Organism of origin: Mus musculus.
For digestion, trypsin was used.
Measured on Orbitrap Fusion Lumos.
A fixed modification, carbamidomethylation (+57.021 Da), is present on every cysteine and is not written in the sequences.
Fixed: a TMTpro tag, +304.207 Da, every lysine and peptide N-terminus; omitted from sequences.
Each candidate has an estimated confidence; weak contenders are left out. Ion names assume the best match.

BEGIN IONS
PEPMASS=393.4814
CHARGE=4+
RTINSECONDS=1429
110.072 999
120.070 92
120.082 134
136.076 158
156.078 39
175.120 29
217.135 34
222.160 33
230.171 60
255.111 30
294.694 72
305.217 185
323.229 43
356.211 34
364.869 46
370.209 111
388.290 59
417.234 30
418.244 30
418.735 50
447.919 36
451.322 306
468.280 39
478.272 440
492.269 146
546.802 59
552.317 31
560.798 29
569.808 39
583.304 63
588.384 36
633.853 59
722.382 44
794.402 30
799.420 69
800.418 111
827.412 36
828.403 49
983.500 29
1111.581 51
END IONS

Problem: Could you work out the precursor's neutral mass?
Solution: 1569.896 Da = 4 × (m/z − 1.00728).

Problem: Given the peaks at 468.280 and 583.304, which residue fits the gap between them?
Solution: Between the peaks lies a gap of 115.024, matching aspartate (D), for which the residue mass is 115.027.

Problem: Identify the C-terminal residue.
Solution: That is lysine (K).

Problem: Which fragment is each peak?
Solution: 451.32 (y1), 588.38 (y2), 294.69 (y2++), 552.32 (y6++), 468.28 (b1), 583.30 (b2), 370.21 (b3++), 418.74 (b4++), 492.27 (b5++), 560.80 (b6++), 722.38 (b3-NH3), 110.07 (imm H), 120.08 (imm F), 136.08 (imm Y), 305.22 (intact tag)

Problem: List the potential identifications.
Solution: YDRPFHK (prob. 99%)

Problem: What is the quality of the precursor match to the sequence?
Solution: Theory gives m/z 393.4801; the error is then +3.3 ppm.

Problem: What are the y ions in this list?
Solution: y1, y2 and y6.